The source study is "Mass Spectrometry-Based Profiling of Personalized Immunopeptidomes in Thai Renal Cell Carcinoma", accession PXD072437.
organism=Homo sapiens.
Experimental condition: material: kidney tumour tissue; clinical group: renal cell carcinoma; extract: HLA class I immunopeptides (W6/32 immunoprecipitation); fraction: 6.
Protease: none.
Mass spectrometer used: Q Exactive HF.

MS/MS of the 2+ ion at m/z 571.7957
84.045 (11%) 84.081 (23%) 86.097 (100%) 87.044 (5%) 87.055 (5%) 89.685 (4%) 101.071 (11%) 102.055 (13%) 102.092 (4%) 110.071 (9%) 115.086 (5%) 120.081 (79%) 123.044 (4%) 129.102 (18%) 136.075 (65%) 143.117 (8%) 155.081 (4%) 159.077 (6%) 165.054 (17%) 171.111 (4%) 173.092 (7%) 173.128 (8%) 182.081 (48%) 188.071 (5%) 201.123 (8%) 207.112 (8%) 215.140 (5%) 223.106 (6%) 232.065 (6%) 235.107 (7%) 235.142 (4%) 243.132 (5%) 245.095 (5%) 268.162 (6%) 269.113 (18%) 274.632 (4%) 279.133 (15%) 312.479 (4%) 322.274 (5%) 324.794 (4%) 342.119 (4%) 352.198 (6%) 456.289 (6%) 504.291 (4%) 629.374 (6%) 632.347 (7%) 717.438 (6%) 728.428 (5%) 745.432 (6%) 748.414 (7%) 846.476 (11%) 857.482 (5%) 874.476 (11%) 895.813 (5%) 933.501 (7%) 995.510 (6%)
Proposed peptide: FSLRQLESY - 99%
Monoisotopic mass: 1141.5768 Da
Precursor error: +0.1 ppm
Bond coverage: 7 of 8
Protein: Ankyrin repeat and SOCS box protein 6 (ASB6, Q9NWX5)
Residues: 363-371
Taxon: Homo sapiens
Residues the ladder does not order: L3-R4
Peak annotations: 86.10 = imm. L/I, 120.08 = imm. F, 136.08 = imm. Y, 182.08 = y1, 269.11 = y2, 102.06 = imm. E, 874.48 = b7, 846.48 = a7, 84.05 = imm. E-H2O, 101.07 = imm. Q, 207.11 = a2, 201.12 = internal SL, 173.13 = internal SL-CO, 235.11 = b2, 632.35 = b5, 995.51 = y8, 717.44 = a6, 745.43 = b6, 215.14 = internal LE-CO, 243.13 = internal LE, 504.29 = b4